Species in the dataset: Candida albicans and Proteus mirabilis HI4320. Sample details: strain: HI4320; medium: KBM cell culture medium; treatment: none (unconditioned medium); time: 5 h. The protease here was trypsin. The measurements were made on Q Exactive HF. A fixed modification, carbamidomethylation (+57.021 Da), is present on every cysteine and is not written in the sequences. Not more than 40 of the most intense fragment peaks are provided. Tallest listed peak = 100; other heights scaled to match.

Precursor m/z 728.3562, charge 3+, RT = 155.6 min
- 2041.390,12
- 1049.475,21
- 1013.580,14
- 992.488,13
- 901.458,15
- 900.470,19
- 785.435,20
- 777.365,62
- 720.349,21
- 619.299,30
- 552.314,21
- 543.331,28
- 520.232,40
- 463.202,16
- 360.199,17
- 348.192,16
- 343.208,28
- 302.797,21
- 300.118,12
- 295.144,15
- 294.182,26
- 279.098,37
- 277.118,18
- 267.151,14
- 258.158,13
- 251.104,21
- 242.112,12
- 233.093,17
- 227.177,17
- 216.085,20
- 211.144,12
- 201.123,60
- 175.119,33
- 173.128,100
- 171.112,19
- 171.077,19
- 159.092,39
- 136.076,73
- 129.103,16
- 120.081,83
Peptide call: TVFEWVTSALGSQGTVCAGGR
Posterior probability: 90%
Elemental formula: C94H147N27O31S; Mass error: -0.4 ppm; Intensity explained: 51%; Bond coverage: 9 of 20; Organism: Proteus mirabilis; Observed mass: 2182.047 Da
Peak identities: a2 = 173.128; F immonium = 120.081; y8 = 777.365; b2 = 201.123; y5 = 520.232; W immonium = 159.092; y1 = 175.119; y6 = 619.299; y7 = 720.349; y11 = 1049.475; int. LG = 171.112; int. FE = 277.118; y4 = 360.199; b3 = 348.192